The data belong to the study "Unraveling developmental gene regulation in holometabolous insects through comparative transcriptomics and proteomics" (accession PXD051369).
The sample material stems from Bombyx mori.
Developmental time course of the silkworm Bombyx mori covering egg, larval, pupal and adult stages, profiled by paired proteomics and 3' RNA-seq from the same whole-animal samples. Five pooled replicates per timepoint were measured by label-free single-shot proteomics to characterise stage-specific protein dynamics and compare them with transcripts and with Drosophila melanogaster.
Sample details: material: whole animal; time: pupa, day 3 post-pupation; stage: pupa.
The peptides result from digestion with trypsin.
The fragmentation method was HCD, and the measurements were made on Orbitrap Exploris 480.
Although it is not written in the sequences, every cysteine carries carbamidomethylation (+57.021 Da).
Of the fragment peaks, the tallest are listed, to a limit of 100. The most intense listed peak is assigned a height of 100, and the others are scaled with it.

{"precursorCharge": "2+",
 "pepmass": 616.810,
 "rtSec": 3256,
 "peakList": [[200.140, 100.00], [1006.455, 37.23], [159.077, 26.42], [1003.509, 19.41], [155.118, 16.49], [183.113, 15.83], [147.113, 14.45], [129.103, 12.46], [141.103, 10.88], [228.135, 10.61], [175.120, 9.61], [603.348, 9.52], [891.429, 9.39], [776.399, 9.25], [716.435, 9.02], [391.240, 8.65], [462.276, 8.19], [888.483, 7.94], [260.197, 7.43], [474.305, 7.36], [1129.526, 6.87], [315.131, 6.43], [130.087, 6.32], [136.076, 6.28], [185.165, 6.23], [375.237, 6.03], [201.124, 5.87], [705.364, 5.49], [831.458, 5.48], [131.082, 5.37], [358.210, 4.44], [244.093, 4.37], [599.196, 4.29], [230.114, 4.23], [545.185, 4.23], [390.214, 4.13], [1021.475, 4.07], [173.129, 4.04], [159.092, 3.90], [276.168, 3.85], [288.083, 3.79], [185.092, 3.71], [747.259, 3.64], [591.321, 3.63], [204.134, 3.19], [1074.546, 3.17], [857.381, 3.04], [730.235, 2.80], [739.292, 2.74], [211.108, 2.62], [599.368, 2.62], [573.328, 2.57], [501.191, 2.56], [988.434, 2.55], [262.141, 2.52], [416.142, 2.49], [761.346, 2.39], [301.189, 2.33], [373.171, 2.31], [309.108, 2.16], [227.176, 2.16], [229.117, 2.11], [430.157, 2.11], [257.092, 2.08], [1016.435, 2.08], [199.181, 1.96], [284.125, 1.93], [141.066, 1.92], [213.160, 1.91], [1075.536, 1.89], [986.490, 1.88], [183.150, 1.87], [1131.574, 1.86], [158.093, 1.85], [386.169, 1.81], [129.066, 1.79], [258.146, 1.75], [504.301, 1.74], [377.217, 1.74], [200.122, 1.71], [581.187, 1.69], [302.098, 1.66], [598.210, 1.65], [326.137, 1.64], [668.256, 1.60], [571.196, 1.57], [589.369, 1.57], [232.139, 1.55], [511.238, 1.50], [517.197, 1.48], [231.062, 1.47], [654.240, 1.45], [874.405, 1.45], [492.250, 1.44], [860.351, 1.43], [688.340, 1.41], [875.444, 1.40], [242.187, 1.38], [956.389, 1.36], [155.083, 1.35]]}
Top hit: TGAN(deam)GDLEVVTR
Probability correct: 99%
Modifications: deamidation on N4; Monoisotopic mass: 1231.6044 Da; Explained intensity: 24%; Source protein: DNA damage-binding protein 1 (A0A8R2AJ91); Residues: 93-104; Order taken from the database: none
Peak assignments:
y1	175.12
y2	276.17
y3	375.24
y4	474.31
y5	603.35
y6	716.44
y7	831.46
y8	888.48
y9	1003.51
y10	1074.55
y11	1131.57
b2	159.08
b3	230.11
y1-NH3	158.09
y3-NH3	358.21
y9-NH3	986.49
b2-H2O	141.07
a2	131.08
int GAN(deam)	244.09
int N(deam)GD	288.08